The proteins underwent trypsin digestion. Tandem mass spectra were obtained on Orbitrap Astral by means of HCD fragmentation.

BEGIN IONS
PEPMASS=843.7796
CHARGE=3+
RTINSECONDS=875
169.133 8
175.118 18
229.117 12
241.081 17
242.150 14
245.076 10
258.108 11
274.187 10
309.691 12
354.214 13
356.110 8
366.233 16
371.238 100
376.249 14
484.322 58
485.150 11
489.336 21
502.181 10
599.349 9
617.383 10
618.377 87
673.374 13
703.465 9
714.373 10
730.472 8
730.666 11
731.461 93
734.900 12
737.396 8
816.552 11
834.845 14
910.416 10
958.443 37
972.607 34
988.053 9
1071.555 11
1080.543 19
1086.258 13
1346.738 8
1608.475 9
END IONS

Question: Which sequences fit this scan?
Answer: [TMTpro]-ALEILQEEDLIDEDDIPVR (prob. 99%)

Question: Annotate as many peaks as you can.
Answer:
y1 175.118
y2 274.187
y3 371.238
y4 484.322
y5 599.349
y6 714.373
y8 958.443
b1 376.249
b2 489.336
b3 618.377
b4 731.461
b6 972.607
y3-NH3 354.214
a4 703.465
internal DL 229.117
internal LQ 242.150
internal ED 245.076
internal QE 258.108

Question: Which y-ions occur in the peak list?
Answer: y1, y2, y3, y4, y5, y6 and y8.

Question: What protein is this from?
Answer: Complement C4-A (C4A, P0C0L4), residues 757 to 775 (shared; other genes: 1).